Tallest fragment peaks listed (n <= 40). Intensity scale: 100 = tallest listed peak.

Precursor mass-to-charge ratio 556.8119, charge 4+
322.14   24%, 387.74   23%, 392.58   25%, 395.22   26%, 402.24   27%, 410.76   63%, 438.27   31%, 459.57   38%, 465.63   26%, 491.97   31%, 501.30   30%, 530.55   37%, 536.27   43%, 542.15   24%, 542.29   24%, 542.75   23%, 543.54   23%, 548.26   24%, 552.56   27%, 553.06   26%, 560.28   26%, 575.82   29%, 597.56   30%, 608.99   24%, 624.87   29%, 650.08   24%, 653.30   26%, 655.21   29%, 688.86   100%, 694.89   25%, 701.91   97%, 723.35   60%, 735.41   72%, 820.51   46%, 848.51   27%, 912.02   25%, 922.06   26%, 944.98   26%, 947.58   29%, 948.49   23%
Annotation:
322.14	int. YGT
459.57	y12^3
501.30	b13^3
552.56	precursor-17^4
560.28	y5
575.82	y10^2
688.86	y12^2
701.91	b12^2
723.35	y6
735.41	b6
820.51	a7
848.51	b7
912.02	b16^2
Peptide candidates:
#1 SSLRKYLPESLKVYGTVFH: 0.90
Modifications: none
Chemical formula: C104H162N26O28
Calculated mass: 2223.2052 Da
Error: +6.0 ppm
Share of listed intensity explained: 44%
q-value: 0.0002
Residues whose order the peaks leave open: S1-Y6, P8-E9, S10-K12, G15-T16, V17-H19

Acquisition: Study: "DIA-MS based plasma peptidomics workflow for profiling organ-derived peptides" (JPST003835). The sample is from Mus musculus. Endogenous peptide extraction from mouse plasma (6 µL equivalent) and organs (400 µg equivalent); timsTOF HT LC-MS with DDA and DIA acquisition; some liver DDA runs compare precursor charge ranges 1-5 and 2-5. Recorded for this sample: material: liver; extract: endogenous peptide extract. Digestion protocol: none (no protease). Data acquired on timsTOF HT.